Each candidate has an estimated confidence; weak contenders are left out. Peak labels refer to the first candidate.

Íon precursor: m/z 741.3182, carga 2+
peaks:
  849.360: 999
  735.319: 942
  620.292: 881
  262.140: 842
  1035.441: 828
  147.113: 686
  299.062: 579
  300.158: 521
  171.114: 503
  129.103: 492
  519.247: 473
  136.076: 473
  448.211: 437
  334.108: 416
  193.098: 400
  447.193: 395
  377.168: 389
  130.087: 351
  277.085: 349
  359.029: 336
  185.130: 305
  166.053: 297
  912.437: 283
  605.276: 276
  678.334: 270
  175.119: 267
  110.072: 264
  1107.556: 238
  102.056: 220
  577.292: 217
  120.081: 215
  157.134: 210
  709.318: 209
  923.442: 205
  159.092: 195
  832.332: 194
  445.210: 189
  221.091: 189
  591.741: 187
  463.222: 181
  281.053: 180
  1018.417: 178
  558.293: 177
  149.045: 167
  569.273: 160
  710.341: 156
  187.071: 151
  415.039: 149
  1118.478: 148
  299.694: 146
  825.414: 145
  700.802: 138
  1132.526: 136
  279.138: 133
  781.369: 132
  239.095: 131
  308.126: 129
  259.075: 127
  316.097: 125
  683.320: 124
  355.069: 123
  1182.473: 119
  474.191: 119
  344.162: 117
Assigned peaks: 147.11 y1 +K, 262.14 y2 +D, 377.17 y3 +D, 448.21 y4 +A, 519.25 y5 +A, 620.29 y6 +T, 735.32 y7 +N(deam), 849.36 y8 +N, 1035.44 y9 +W, 1182.47 y10 +M(ox), 591.74 y10 2+, 171.11 b2 +LG, 300.16 b3 +E, 447.19 b4 +M(ox), 129.10 y1-H2O, 130.09 y1-NH3, 832.33 y8-NH3, 1018.42 y9-NH3, 1118.48 y10-CH4SO, 569.27 b5-CH4SO, 683.32 b6-CH4SO, 709.32 precursor-CH4SO 2+, 187.07 internal-GE, 259.08 internal-EM(ox)-H2O, 277.09 internal-EM(ox), 316.10 internal-GEM(ox)-H2O, 334.11 internal-GEM(ox), 102.06 imm. E, 159.09 imm. W
Sequences that fit:
  LGEM(ox)WNN(deam)TAADDK	99%
Modified residues: oxidation on M4 and deamidation on N7; Elemental formula: C61H92N16O25S; Matched intensity: 60%; Bond coverage: 11 of 12; Measured neutral mass: 1480.622 Da; Order taken from the database: L1-G2

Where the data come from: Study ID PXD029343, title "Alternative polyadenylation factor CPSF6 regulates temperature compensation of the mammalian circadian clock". The sample comes from Homo sapiens. Sample details: strain: U-2 OS; material: cells. Digestion was done with trypsin. These are HCD spectra acquired on Q Exactive HF.